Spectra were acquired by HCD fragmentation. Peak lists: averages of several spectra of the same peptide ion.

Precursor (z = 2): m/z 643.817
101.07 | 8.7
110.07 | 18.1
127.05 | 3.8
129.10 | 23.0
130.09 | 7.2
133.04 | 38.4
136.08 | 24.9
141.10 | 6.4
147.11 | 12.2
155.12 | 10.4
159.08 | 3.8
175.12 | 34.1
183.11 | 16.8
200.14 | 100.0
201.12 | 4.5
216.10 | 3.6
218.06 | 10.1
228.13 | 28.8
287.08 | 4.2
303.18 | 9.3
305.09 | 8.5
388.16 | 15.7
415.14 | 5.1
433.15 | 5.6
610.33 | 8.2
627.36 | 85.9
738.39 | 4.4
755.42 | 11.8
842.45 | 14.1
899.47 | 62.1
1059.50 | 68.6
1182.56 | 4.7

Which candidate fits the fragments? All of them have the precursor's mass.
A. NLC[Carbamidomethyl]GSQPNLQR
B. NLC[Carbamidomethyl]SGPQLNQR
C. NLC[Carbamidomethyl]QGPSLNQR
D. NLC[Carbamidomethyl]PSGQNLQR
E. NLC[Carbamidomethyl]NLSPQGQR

A; NLC[Carbamidomethyl]GSQPNLQR.

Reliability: 99%
Peak assignments: {"y1": 175.12, "y2": 303.18, "y5": 627.36, "y6": 755.42, "y7": 842.45, "y8": 899.47, "y9": 1059.50, "b2": 228.13, "b3": 388.16, "y5-NH3": 610.33, "y6-NH3": 738.39, "a2": 200.14, "int. SQ": 216.10, "int. C[Carbamidomethyl]G": 218.06, "int. C[Carbamidomethyl]GS-H2O": 287.08, "int. C[Carbamidomethyl]GS": 305.09, "int. C[Carbamidomethyl]GSQ": 433.15, "imm Q": 101.07, "imm C(cam)": 133.04}